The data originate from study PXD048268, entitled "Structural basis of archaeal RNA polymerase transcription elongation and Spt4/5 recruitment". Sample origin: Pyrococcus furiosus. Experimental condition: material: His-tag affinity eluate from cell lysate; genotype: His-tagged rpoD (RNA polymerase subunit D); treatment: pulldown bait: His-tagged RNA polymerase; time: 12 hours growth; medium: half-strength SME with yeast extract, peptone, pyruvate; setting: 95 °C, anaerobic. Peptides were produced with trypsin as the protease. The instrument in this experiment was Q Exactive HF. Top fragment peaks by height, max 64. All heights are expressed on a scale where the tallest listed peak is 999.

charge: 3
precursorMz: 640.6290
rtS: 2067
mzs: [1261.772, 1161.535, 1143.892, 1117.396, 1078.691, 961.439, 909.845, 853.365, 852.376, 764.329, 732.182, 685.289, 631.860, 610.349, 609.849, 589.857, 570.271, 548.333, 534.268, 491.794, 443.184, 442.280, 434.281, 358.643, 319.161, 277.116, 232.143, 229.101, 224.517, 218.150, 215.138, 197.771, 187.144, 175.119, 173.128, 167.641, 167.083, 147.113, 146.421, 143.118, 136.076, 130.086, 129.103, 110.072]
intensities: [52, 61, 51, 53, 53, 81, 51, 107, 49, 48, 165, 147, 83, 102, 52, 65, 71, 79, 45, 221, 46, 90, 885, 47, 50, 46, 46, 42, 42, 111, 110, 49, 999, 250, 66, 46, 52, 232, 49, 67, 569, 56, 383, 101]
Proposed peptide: NPSTPMMTVYLDEEHR
P(correct): 0.90
PTMs: none
Precursor error: +5.1 ppm
Intensity explained: 20%
Cleavages seen: 4 of 15
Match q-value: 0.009
Neutral mass: 1918.865 Da
Residues whose order the peaks leave open: N1-V9, Y10-L11, E13-H15
Fragment ions: 110.072 immonium H | 136.076 immonium Y | 175.119 y1 | 570.271 y4 | 685.289 y5 | 961.439 y7